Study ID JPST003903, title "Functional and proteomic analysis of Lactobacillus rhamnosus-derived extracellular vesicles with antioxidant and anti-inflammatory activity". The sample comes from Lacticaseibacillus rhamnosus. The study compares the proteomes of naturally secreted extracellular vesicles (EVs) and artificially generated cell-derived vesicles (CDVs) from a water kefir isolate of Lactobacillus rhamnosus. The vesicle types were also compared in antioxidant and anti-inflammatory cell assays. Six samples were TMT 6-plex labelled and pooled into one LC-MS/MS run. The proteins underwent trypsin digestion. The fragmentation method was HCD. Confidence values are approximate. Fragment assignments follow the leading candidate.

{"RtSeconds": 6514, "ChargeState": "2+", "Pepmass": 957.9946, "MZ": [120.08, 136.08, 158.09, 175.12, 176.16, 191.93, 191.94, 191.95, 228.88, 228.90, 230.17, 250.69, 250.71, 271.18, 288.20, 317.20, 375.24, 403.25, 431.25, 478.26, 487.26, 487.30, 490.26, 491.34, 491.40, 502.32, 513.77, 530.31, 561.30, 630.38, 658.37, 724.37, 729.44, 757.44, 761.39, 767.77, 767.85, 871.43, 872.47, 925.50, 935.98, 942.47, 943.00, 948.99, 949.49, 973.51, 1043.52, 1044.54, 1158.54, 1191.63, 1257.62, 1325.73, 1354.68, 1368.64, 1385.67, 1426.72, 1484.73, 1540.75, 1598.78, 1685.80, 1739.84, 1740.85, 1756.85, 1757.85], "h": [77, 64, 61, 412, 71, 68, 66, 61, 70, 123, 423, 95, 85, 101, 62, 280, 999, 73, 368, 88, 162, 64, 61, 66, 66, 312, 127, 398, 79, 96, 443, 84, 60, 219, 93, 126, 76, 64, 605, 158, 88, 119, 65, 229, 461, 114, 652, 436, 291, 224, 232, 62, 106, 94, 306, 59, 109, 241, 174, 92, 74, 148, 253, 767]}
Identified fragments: y3 = 375.24; y9 = 1043.52; b6 = 872.47; p-17^2 = 949.49; b4 = 658.37; intact tag = 230.17; y1 = 175.12; b3 = 530.31; b2 = 431.25; a3 = 502.32; y12 = 1385.67; y10 = 1158.54; b1 = 317.20; b12 = 1540.75; y11 = 1257.62; p-18^2 = 948.99; b9 = 1191.63; b5 = 757.44; y14 = 1598.78; y8 = 942.47; b7 = 973.51; y13 = 1484.73; b10 = 1354.68; y2-17 = 271.18; a4 = 630.38; y12-17 = 1368.64; y6 = 724.37; y5 = 561.30; Imm-F = 120.08; a2 = 403.25; Imm-Y = 136.08; y7 = 871.43; y2 = 288.20; y4 = 490.26; y1-17 = 158.09; a5 = 729.44
Putative peptide: [TMT6plex]-SNVQVDTAFYADSLR (very strong, 99%)
PTMs: a TMT 6/10/11-plex tag on the N-terminus; Chemical formula: C81[13C]4H132N21[15N]O28; Monoisotopic mass: 1913.9686 Da; Error: +3.2 ppm; Intensity explained: 70%; Backbone bonds with an ion: 14 of 14; Measured neutral mass: 1913.975 Da; Stretches of unproven order: none